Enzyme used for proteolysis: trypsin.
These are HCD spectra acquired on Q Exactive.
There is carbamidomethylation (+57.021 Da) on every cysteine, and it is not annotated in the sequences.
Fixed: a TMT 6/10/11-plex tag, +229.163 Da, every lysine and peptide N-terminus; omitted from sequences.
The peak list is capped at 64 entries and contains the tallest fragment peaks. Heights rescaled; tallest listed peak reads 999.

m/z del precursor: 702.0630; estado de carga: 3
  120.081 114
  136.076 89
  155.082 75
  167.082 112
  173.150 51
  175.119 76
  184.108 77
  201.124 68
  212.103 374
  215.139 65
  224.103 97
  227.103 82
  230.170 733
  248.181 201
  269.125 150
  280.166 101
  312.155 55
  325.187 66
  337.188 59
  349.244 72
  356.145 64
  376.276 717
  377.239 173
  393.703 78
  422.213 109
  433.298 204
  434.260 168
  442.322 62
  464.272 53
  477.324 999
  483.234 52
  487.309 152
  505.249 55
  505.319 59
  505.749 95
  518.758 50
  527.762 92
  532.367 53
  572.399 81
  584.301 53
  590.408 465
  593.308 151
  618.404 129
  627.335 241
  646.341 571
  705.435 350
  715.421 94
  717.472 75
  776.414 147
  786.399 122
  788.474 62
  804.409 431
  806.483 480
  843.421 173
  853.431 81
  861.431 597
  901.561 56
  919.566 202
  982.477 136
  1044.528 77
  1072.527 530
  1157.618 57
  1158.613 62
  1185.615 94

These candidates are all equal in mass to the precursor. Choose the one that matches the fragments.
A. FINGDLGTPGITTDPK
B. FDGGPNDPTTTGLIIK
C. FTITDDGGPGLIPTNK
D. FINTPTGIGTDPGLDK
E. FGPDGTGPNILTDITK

Answer: E
For the b and y ions, the match counts are 3 for A, 2 for B, 2 for C, 2 for D and 13 for E.

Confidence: 99%
Fragment assignments: {"immonium F": 120.081, "int GP": 155.082, "int PN-28": 184.108, "int PN": 212.103, "int LT": 215.139, "intact tag": 230.170, "int GPN": 269.125, "int PNI": 325.187, "a1": 349.244, "y1": 376.276, "b1": 377.239, "b2": 434.260, "y2": 477.324, "y3-18": 572.399, "y3": 590.408, "b4": 646.341, "y4": 705.435, "a6": 776.414, "b6-18": 786.399, "y5-18": 788.474, "b6": 804.409, "y5": 806.483, "b7-18": 843.421, "b7": 861.431, "y6-18": 901.561, "y6": 919.566, "a9": 1044.528, "b9": 1072.527, "a10": 1157.618, "a10 isotope": 1158.613, "b10": 1185.615}